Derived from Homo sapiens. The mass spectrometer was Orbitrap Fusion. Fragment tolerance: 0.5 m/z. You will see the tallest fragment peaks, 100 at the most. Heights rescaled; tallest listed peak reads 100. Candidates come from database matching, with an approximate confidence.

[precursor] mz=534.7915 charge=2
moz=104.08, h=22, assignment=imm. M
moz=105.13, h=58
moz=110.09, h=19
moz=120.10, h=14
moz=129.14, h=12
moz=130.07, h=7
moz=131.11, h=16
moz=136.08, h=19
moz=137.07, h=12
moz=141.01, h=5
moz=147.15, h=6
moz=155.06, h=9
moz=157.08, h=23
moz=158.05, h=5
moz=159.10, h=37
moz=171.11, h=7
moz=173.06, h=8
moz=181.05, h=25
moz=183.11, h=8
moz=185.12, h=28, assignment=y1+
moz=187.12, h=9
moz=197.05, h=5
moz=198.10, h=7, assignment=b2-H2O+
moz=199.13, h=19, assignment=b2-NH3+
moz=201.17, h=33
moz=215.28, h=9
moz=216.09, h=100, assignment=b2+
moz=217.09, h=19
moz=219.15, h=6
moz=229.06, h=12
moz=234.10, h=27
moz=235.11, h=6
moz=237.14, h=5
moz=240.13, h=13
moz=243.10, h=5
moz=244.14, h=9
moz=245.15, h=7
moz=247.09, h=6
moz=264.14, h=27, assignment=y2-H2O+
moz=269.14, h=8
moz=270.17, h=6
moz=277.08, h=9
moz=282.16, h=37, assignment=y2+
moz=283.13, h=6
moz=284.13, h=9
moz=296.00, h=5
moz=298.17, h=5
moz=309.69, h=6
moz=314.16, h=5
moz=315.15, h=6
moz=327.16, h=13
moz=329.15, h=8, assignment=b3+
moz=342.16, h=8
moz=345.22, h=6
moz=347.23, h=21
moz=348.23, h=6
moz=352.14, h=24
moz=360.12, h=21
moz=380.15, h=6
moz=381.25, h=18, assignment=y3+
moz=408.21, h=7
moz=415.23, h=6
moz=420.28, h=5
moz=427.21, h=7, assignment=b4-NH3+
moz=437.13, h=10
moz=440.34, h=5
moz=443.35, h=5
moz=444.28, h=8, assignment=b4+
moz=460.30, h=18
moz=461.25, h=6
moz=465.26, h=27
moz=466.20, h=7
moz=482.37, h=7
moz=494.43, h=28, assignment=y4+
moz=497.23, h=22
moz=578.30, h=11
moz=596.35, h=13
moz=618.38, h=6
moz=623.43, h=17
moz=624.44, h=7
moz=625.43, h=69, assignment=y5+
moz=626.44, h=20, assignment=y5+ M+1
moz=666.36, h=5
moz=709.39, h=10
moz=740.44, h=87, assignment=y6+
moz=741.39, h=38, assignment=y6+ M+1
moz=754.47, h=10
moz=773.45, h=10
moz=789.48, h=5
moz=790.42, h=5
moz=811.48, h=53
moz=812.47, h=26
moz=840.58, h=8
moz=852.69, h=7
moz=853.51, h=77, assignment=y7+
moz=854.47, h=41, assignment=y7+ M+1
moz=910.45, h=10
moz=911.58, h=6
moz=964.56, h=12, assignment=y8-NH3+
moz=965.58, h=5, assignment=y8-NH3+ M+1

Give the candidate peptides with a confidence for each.
* SQIDMLVPR(+10) 0.99

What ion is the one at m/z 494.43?
At m/z 494.43 the ion is y4+, which denotes the last 4 residues (LVPR), charge 1+.